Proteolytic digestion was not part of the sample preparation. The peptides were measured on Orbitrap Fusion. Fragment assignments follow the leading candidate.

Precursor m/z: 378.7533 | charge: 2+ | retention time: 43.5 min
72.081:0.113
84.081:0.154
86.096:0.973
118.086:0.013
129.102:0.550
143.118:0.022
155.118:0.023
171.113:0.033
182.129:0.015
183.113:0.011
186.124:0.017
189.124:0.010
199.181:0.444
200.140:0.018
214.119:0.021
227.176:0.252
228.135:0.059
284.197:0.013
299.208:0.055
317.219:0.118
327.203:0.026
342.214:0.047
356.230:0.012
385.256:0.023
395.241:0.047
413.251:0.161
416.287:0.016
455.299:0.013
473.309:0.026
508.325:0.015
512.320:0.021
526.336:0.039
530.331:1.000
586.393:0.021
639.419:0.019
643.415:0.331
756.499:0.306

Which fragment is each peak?
72.08 imm. V, 84.08 imm. K-NH3, 86.10 imm. L/I, 118.09 y1, 171.11 y2-H2O, 189.12 y2, 199.18 a2, 200.14 KA internal, 214.12 GGV internal, 227.18 b2, 228.14 LGG internal, 284.20 b3, 299.21 y3-H2O, 317.22 y3, 327.20 LGGV internal, 342.21 GGVK internal, 356.23 GVKA internal, 416.29 y4, 473.31 y5, 530.33 y6, 639.42 b7, 643.42 y7, 756.50 parent

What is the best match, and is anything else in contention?
ILGGVKAV
How sure: 99%

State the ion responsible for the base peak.
Ion y6 is the peak at m/z 530.331: the last 6 residues (GGVKAV), charge 1+.